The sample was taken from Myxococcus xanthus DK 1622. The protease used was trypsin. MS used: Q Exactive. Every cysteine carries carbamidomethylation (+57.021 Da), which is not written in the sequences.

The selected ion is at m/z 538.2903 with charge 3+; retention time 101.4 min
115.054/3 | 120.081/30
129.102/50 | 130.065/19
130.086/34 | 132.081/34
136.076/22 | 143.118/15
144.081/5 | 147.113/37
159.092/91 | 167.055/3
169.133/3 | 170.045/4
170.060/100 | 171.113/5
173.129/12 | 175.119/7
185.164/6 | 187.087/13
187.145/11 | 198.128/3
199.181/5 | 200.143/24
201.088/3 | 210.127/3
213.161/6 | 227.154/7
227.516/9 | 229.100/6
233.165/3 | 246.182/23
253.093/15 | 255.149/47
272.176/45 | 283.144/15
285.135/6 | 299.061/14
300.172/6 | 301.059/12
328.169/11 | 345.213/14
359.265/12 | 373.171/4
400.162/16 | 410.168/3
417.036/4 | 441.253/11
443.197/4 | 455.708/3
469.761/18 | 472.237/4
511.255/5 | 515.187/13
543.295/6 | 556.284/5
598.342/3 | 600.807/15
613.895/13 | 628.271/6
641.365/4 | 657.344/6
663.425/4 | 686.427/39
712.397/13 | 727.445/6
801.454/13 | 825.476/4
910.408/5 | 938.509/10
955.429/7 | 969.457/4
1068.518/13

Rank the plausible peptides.
WLLDFHDPMVLVK
P(correct): 99%

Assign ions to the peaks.
y1 147.113, y2 246.182, y3 359.265, y6 686.427, y7 801.454, y8 938.509, y8^2 469.761, y9^2 543.295, y10^2 600.807, y11^2 657.344, b2 300.172, y1-H2O 129.102, y1-NH3 130.086, a2 272.176, internal-PMV 328.169, internal-DFH 400.162, internal-PMVL 441.253, internal-DPMV 443.197, internal-DFHD 515.187, imm. F 120.081, imm. W 159.092

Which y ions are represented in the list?
y1, y2, y3, y6, y7, y8, y9, y10 and y11.